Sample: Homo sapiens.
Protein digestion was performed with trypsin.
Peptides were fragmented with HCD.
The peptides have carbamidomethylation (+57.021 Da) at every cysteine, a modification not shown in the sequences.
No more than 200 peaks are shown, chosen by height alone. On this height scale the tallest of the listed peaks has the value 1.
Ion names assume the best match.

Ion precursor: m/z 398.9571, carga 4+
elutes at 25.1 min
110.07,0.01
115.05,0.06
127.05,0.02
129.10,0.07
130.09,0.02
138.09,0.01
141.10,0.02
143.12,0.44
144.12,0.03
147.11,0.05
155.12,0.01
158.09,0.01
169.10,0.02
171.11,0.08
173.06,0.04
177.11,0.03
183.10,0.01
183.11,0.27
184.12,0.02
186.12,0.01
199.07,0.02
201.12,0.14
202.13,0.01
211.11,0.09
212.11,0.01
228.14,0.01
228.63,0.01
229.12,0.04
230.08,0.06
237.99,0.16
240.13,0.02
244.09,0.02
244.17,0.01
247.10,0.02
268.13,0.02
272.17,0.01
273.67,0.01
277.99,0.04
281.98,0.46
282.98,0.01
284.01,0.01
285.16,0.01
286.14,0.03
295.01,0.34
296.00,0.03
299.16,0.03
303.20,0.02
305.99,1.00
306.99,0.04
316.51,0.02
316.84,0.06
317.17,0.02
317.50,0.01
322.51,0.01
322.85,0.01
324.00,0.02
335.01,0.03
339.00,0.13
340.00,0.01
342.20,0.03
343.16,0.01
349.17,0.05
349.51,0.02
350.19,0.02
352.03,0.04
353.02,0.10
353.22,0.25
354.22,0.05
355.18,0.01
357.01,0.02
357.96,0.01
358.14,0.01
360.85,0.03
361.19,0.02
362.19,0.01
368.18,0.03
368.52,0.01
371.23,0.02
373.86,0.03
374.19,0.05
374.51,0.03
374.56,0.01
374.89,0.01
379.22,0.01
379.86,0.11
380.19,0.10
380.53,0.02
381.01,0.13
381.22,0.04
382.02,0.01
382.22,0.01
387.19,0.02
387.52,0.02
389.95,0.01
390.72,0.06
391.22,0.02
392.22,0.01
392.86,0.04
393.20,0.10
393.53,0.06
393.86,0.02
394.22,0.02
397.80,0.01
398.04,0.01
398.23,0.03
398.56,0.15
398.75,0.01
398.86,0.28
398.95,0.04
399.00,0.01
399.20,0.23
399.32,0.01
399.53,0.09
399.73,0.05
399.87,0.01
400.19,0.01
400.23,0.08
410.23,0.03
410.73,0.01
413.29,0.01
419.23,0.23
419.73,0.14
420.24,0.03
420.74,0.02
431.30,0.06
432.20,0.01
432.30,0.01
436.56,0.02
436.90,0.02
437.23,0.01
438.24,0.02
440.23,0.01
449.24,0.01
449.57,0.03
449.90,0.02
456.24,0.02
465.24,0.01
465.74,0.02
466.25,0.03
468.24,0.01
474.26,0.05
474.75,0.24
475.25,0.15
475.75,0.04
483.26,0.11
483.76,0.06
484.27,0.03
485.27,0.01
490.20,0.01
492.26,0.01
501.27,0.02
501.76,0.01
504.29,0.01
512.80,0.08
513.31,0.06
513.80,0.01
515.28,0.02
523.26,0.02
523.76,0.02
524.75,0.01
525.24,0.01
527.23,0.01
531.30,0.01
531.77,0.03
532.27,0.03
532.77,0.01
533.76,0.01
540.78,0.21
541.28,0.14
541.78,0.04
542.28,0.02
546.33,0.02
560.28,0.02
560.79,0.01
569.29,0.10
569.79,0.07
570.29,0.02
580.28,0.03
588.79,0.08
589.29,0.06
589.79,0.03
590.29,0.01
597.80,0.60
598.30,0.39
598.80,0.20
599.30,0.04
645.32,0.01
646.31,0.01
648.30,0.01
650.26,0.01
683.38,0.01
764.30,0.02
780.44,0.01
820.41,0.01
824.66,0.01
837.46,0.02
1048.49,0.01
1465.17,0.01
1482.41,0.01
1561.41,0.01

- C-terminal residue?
  Lysine [K].

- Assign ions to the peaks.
  147.11 y1 +K
303.20 y3 +GV
431.30 y4 +K
546.33 y5 +D
273.67 y5++
683.38 y6 +H
342.20 y6++
780.44 y7 +P
390.72 y7++
837.46 y8 +G
419.23 y8++
483.26 y9++ +Q
322.51 y9+++
540.78 y10++ +D
360.85 y10+++
569.29 y11++ +G
379.86 y11+++
597.80 y12++ +G
436.56 y13+++ +I
229.12 b2 +EV
286.14 b3 +G
456.24 b5 +IG
129.10 y1-H2O
130.09 y1-NH3
413.29 y4-H2O
410.23 y8-H2O++
474.26 y9-H2O++
474.75 y9-NH3++
531.77 y10-H2O++
560.28 y11-H2O++
588.79 y12-H2O++
211.11 b2-H2O
268.13 b3-H2O
381.22 b4-H2O
438.24 b5-H2O
201.12 a2
228.14 int. GIG
230.08 int. GGD
285.16 int. GIGG
343.16 int. IGGD
358.14 int. GGDQ
110.07 immonium H
202.13 a2 M+1
212.11 b2-H2O M+1
322.85 y9+++ M+1
361.19 y10+++ M+1
380.19 y11+++ M+1
380.53 y11+++ M+2
382.22 b4-H2O M+1
391.22 y7++ M+1
410.73 y8-H2O++ M+1
419.73 y8++ M+1
420.24 y8++ M+2
420.74 y8++ M+3
432.30 y4 M+1
436.90 y13+++ M+1
437.23 y13+++ M+2
475.25 y9-NH3++ M+1
475.75 y9-NH3++ M+2
483.76 y9++ M+1
484.27 y9++ M+2
541.28 y10++ M+1
541.78 y10++ M+2
542.28 y10++ M+3
560.79 y11-H2O++ M+1
569.79 y11++ M+1
570.29 y11++ M+2
589.29 y12-H2O++ M+1
589.79 y12-H2O++ M+2
590.29 y12-H2O++ M+3
598.30 y12++ M+1
598.80 y12++ M+2

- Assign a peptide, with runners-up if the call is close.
  1. EVGIGGDQGPHDKGVK - 99%